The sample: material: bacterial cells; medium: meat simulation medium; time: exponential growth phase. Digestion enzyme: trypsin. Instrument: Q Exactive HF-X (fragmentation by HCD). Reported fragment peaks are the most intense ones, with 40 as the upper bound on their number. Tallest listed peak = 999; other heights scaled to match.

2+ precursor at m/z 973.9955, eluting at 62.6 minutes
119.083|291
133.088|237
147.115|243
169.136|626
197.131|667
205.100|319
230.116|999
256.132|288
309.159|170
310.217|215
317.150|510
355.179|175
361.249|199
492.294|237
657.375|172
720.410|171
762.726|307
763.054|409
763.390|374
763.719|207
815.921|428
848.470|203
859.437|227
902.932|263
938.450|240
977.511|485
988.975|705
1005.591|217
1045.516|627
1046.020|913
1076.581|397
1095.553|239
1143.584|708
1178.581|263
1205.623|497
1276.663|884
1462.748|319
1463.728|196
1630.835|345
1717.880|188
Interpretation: TQSPAWAEVEQDIMTLK [almost certain, 99%]
Modifications: none | Mass error: +15.9 ppm | Bond coverage: 12 of 16 | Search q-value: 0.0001
Identified fragments:
b2 230.116
y11 1276.663
b3 317.150
y10 1205.623
y8 977.511
y14^2+ 815.921
y9 1076.581
y14 1630.835
y12 1462.748
SPA internal 256.132
y1 147.115
y4 492.294
y15^2+ 859.437
y7 848.470
y3 361.249
y15 1717.880
PAW internal 355.179
y6 720.410